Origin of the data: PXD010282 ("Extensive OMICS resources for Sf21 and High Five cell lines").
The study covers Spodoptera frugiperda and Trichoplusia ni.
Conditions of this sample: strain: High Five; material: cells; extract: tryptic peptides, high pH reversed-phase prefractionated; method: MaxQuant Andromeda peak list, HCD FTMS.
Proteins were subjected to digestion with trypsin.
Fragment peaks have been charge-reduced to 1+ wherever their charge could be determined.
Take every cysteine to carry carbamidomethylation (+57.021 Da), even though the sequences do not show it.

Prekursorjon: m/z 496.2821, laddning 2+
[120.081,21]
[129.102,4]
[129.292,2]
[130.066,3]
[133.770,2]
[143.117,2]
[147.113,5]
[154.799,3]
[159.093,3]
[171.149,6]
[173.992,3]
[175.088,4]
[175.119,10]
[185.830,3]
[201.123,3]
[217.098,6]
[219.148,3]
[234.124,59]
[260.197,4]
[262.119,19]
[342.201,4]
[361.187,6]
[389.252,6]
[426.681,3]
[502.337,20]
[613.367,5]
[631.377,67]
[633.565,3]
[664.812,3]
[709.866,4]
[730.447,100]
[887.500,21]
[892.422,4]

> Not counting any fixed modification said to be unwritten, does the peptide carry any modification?
None to report.

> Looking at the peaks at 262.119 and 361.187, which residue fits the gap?
Measured gap 99.068 versus residue mass 99.068: a match to valine (V).

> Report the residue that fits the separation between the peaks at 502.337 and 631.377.
Spacing 129.040 -> glutamate (E), residue mass 129.043.

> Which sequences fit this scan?
NFVEIITR [high]

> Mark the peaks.
immonium F 120.081
y1 175.119
a2 234.124
b2 262.119
VEI internal 342.201
b3 361.187
y3 389.252
y4 502.337
y5-H2O 613.367
y5 631.377
y6 730.447

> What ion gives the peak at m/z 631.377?
The signal at m/z 631.377 corresponds to y5, namely the last 5 residues (EIITR), charge 1+.

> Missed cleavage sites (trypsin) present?
None present.

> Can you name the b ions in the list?
b2 and b3.